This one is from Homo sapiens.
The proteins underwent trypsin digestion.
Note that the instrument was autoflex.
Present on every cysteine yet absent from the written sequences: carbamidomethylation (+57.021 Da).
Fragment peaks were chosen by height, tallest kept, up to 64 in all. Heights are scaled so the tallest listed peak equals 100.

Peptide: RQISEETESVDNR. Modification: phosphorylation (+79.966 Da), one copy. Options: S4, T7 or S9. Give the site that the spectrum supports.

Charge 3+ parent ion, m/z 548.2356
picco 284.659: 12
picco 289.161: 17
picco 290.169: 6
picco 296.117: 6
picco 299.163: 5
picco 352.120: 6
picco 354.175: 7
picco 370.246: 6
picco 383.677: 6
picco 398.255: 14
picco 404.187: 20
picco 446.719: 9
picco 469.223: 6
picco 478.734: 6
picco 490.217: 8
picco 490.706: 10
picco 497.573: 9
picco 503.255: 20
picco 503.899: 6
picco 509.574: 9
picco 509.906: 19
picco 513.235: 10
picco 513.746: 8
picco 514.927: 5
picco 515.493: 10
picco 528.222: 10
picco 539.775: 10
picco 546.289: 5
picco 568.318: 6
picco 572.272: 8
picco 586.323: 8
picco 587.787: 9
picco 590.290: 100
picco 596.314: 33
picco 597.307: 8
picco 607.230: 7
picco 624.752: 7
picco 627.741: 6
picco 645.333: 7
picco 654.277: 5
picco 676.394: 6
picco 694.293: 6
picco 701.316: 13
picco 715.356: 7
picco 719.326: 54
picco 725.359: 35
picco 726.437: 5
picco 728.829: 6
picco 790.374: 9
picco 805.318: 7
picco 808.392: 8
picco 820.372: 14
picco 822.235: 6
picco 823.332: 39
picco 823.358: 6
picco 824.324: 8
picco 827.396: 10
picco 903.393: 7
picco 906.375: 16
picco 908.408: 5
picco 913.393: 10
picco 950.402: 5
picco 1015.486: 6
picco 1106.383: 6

Ion evidence (b_5 at 694.293, y_7 at 820.372 and b_6 at 823.332) fits S4, not T7. Supporting ion data: y_5 at 590.290, y_6 at 719.326 and b_6 at 823.332. Fit: S4, not S9. Localized to S4: RQIS(+79.97)EETESVDNR.

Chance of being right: 99%
Peak identities: 289.16 -> y_2 +NR; 404.19 -> y_3 +D; 503.26 -> y_4 +V; 590.29 -> y_5 +S; 719.33 -> y_6 +E; 820.37 -> y_7 +T; 398.26 -> b_3 +RQI; 694.29 -> b_5 +S(+79.97)E; 823.33 -> b_6 +E; 572.27 -> y_5-H2O; 701.32 -> y_6-H2O; 596.31 -> b_5-H3PO4; 725.36 -> b_6-H3PO4; 805.32 -> b_6-H2O; 906.38 -> b_7-H2O